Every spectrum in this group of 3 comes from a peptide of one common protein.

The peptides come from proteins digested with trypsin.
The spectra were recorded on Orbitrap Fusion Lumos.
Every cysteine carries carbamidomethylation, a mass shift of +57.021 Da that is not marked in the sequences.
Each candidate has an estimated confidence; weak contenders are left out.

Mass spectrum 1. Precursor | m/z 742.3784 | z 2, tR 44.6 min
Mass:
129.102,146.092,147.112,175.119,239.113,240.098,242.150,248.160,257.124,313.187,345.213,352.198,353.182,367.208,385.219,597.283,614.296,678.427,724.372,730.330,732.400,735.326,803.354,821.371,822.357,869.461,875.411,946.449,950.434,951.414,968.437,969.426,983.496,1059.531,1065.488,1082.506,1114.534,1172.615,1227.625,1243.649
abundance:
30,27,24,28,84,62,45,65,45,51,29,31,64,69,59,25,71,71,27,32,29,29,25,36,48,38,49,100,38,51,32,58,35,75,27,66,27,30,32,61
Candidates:
1) QQLMNHSFIHTK - 0.99
Assignments: y1 147.112 | y2 248.160 | y3 385.219 | y6 732.400 | y7 869.461 | y8 983.496 | y9 1114.534 | y10 1227.625 | b2 257.124 | y1-H2O 129.102 | y3-H2O 367.208 | b2-H2O 239.113 | b2-NH3 240.098 | b3-H2O 352.198 | b3-NH3 353.182 | b5-H2O 597.283 | b6-NH3 735.326 | b7-H2O 821.371 | b7-NH3 822.357 | b8-H2O 968.437 | b8-NH3 969.426 | b9-NH3 1082.506 | internal QL 242.150

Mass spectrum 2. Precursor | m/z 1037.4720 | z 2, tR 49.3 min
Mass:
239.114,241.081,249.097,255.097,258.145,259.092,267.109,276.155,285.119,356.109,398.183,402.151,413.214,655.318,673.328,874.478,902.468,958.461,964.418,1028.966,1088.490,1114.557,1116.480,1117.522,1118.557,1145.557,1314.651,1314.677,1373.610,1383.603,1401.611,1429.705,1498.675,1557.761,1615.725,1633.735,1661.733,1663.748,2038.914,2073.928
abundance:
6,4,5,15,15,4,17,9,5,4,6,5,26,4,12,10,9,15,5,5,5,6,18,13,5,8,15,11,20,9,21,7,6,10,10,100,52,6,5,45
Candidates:
1) [Acetyl]-TEEDQDSLRPTSPYHEK - 0.99
Assignments: y2 276.155 | y3 413.214 | y5 673.328 | y8 958.461 | y9 1114.557 | y11 1314.677 | y12 1429.705 | y13 1557.761 | b3 402.151 | b9 1116.480 | b12 1401.611 | b13 1498.675 | b14 1661.733 | b16^2 964.418 | y2-H2O 258.145 | y5-H2O 655.318 | b2-H2O 255.097 | b12-H2O 1383.603 | a9 1088.490 | a12 1373.610 | a14 1633.735 | precursor-NH3^2 1028.966 | precursor 2073.928 | internal HE-CO 239.114 | internal EE-H2O 241.081 | internal HE-H2O 249.097 | internal EE 259.092 | internal HE 267.109 | internal PYH 398.183

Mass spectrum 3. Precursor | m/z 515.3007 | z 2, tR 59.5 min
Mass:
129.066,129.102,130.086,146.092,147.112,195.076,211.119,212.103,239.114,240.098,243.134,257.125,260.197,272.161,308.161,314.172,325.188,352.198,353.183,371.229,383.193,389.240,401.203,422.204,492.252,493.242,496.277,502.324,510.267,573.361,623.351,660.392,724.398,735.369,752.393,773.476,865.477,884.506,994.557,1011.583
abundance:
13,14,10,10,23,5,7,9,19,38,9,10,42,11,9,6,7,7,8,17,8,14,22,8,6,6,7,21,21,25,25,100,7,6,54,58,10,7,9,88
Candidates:
1) QQISALELK - 0.99
Assignments: y1 147.112 | y2 260.197 | y3 389.240 | y4 502.324 | y5 573.361 | y6 660.392 | y7 773.476 | b2 257.125 | y1-H2O 129.102 | y1-NH3 130.086 | y3-H2O 371.229 | y8-NH3 884.506 | b2-H2O 239.114 | b2-NH3 240.098 | b3-H2O 352.198 | b3-NH3 353.183 | b5-H2O 510.267 | b6-H2O 623.351 | b7-H2O 752.393 | b8-H2O 865.477 | internal LE 243.134 | internal ISA 272.161 | internal ALE 314.172 | internal SALE 401.203

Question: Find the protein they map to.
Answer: Uncharacterized protein (g.37650, A0A1B6GP07, Cuerna arida).

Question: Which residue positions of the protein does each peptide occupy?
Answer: TEEDQDSLRPTSPYHEK (2-18), QQLMNHSFIHTK (119-130), QQISALELK (354-362).

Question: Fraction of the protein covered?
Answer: The peptides include 38 of the 412 residues of the protein (9%).